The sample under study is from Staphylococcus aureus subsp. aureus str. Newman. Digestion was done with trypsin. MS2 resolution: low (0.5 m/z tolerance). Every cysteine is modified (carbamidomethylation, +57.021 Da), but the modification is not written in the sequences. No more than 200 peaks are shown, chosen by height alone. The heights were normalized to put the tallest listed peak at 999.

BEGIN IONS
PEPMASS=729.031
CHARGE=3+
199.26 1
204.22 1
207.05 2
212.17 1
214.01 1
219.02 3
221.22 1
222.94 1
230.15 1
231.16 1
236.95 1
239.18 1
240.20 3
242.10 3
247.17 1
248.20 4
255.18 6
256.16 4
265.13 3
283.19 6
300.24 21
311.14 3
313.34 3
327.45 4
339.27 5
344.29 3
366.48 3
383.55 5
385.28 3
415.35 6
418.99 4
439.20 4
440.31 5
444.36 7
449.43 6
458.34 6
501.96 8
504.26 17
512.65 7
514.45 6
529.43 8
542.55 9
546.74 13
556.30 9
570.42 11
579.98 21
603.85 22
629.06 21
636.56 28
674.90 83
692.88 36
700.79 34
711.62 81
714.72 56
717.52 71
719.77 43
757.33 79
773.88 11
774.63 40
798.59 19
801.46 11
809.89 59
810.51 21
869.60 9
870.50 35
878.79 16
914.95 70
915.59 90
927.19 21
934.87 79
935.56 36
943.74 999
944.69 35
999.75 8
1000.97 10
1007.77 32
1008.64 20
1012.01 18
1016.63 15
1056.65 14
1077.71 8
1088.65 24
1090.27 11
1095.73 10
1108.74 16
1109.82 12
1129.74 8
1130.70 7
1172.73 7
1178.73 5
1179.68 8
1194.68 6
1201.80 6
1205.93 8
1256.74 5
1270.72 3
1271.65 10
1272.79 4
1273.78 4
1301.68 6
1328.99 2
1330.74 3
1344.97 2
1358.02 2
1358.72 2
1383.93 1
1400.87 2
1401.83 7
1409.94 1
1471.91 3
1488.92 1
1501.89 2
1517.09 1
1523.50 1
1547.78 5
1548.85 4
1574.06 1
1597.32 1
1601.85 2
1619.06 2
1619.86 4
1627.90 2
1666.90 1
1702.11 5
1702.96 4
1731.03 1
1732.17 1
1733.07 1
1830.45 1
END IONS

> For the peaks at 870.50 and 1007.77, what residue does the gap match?
The gap amounts to 137.27; the matching residue is histidine (H) at residue mass 137.06.

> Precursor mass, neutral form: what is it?
With 1.00728 as the proton mass, (m/z − 1.00728) × 3 = 2184.071 Da.

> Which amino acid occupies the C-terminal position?
R = arginine.

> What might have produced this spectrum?
1. YK[+8.0142]GPIAFEYTHINNNTER[+10.0083] (confidence 99%)

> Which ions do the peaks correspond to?
y16++ = 943.74, y17+++ = 674.90, y6 = 757.33, y15++ = 914.95, y13++ = 809.89, y12++ = 774.63, y7 = 870.50, y11++ = 700.79, y8 = 1007.77, y10++ = 636.56, b2 = 300.24, y8 isotope = 1008.64

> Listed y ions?
y6, y7, y8, y10, y11, y12, y13, y15, y16 and y17.

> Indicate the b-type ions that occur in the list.
b2.

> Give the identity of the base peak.
The peak at m/z 943.74 belongs to y16++, i.e. the last 16 residues (GPIAFEYTHINNNTER), charge 2+.

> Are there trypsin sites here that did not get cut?
It has none.